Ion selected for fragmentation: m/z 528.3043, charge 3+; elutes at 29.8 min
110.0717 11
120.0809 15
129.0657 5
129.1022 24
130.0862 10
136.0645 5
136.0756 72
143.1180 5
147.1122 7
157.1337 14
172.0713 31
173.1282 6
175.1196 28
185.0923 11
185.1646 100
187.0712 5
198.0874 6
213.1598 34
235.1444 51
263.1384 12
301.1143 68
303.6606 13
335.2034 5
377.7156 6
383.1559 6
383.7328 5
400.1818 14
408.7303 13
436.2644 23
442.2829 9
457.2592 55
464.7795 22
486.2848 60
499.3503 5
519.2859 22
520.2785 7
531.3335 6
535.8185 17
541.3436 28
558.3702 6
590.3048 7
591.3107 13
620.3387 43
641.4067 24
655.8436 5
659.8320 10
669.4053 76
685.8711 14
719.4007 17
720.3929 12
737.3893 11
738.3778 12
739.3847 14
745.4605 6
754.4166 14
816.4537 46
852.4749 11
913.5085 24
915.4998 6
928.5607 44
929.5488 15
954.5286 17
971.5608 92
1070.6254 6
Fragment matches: 175.1196 [y1]; 531.3335 [y4]; 745.4605 [y6]; 971.5608 [y8]; 486.2848 [y8++]; 1070.6254 [y9]; 535.8185 [y9++]; 685.8711 [y12++]; 213.1598 [b2]; 954.5286 [y8-NH3]; 620.3387 [y11-NH3++]; 185.1646 [a2]; 301.1143 [int NGE]; 400.1818 [int VNGE]
Hits:
  IVNGEVPETLKGK(+43.01)R: doubtful
  IVNGEVPETLK(+43.01)GKR: doubtful
Measured neutral mass: 1581.891 Da

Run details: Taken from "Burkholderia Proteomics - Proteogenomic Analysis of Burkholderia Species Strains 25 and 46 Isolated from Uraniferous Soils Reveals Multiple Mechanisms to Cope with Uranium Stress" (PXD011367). Sample source (organism): Burkholderia sp. H5.7(2011). The sample: strain: SRS-46; genome: SAMN08567954; material: cells; treatment: uranyl nitrate; dose: 1000 µM uranium; time: 1 day; medium: 4 M medium with 0.04% yeast extract. Peptides were produced with trypsin as the protease. The data come from Q Exactive.